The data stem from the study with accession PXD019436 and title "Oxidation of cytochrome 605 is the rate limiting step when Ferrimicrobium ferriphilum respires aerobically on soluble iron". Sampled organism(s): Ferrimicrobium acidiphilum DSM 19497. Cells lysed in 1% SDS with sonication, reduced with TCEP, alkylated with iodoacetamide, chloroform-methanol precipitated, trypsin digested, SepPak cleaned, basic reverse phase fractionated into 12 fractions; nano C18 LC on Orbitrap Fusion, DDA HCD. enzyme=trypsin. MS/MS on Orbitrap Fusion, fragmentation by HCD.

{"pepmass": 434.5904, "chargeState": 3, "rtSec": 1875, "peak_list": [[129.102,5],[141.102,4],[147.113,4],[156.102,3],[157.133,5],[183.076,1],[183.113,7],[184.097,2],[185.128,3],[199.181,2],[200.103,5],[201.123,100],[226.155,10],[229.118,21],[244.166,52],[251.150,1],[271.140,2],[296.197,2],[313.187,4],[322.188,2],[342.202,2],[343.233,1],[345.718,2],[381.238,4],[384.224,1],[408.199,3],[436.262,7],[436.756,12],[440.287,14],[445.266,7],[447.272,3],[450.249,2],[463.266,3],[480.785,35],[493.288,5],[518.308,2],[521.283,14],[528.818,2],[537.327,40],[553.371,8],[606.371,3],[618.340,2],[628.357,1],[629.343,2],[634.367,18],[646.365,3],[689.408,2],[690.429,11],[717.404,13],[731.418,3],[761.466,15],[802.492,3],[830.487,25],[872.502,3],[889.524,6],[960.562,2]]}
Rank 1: DLLAQAHLPVPK
Posterior probability: 99%
Modified residues: none
Explained intensity: 75%
Backbone bonds with an ion: 10 of 11
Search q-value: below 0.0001
Protein: Putative ABC transporter-binding protein (FEAC_27220, A0A0D8FQH5)
Protein positions: 173-184
Order taken from the database: D1-L2
Interpreted peaks: {"129.102": "y1-H2O", "147.113": "y1", "157.133": "internal-LA-CO", "185.128": "internal-LA", "200.103": "internal-AQ", "201.123": "a2", "226.155": "y2-H2O", "229.118": "b2", "244.166": "y2", "251.150": "internal-HL", "271.140": "internal-AQA", "313.187": "internal-LAQ", "322.188": "internal-AHL", "342.202": "b3", "343.233": "y3", "345.718": "y6^2+", "381.238": "y7^2+", "384.224": "internal-LAQA", "408.199": "internal-AQAH", "436.756": "y8-NH3^2+", "440.287": "y4", "445.266": "y8^2+", "447.272": "internal-HLPV", "450.249": "internal-QAHL", "480.785": "y9^2+", "528.818": "y10-NH3^2+", "537.327": "y10^2+", "553.371": "y5", "690.429": "y6", "761.466": "y7", "872.502": "y8-NH3", "889.524": "y8", "960.562": "y9"}